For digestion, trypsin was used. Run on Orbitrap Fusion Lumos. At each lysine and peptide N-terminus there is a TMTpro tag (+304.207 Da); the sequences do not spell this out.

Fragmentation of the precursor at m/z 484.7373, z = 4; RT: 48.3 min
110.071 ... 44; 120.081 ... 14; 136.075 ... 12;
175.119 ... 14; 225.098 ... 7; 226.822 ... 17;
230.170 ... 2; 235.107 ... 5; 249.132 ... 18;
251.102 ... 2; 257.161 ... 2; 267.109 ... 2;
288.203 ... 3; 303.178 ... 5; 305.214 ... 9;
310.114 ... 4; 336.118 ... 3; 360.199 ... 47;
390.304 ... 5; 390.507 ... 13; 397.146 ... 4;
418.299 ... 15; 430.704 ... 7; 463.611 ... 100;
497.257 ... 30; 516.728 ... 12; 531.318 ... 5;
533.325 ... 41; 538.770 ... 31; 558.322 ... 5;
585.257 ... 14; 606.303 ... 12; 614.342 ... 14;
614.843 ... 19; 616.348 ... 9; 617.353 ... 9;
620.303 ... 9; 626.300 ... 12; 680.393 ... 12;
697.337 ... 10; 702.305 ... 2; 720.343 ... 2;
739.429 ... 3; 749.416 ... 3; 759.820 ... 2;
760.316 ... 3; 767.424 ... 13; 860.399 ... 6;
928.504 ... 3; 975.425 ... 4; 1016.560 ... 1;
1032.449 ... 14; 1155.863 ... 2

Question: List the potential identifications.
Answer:
* LN[+0.9840]FSHGDYAEHGQR (confident, 99%)

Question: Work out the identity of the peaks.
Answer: Imm-H at 110.071 | Imm-F at 120.081 | Imm-Y at 136.075 | y1 at 175.119 | SH internal at 225.098 | FS internal at 235.107 | y4^2 at 249.132 | EH internal at 267.109 | y2 at 303.178 | tag ion at 305.214 | HGD internal at 310.114 | GDY internal at 336.118 | y3 at 360.199 | a1 at 390.304 | y10^3 at 390.507 | SHGD internal at 397.146 | b1 at 418.299 | y7^2 at 430.704 | y4 at 497.257 | y9^2 at 516.728 | b2 at 533.325 | b7^2 at 538.770 | y10^2 at 585.257 | b8^2 at 620.303 | y5 at 626.300 | b3 at 680.393 | y6 at 697.337 | y12^2 at 702.305 | b10^2 at 720.343 | a4 at 739.429 | b4-18 at 749.416 | y13^2 at 759.820 | y13^2 isotope at 760.316 | b4 at 767.424 | y7 at 860.399 | y8 at 975.425 | y9 at 1032.449

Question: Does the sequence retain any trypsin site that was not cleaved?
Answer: Missed sites: 0.